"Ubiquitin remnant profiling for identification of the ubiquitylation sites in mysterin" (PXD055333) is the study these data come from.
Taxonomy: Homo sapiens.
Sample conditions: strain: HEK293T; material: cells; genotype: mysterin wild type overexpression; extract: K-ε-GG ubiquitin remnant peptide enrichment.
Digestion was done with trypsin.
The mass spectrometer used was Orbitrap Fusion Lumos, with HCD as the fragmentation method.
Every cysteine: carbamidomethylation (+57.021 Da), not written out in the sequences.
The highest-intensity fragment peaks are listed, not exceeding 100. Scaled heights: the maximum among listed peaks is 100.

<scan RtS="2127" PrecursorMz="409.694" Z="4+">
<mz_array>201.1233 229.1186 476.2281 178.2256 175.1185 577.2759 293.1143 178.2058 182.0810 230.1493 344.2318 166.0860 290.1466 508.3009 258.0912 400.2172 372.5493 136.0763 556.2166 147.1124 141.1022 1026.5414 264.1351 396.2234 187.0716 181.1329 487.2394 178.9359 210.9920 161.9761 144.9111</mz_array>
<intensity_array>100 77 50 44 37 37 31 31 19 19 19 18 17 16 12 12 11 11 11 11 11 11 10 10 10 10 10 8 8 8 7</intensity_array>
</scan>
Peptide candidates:
#1 KTPCGEGSK(gg)TWDR [98%]
Chemical formula: C67H106N22O24S; Calculated mass: 1634.7471 Da; Cleavages seen: 6 of 12; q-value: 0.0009; Protein match: Small ribosomal subunit protein uS10 (RPS20, P60866); Residues: 67-79; Measured neutral mass: 1634.747 Da
Fragment ions: y1 (175.1185); y2 (290.1466); y3 (476.2281); y4 (577.2759); b2 (230.1493); b4 (487.2394)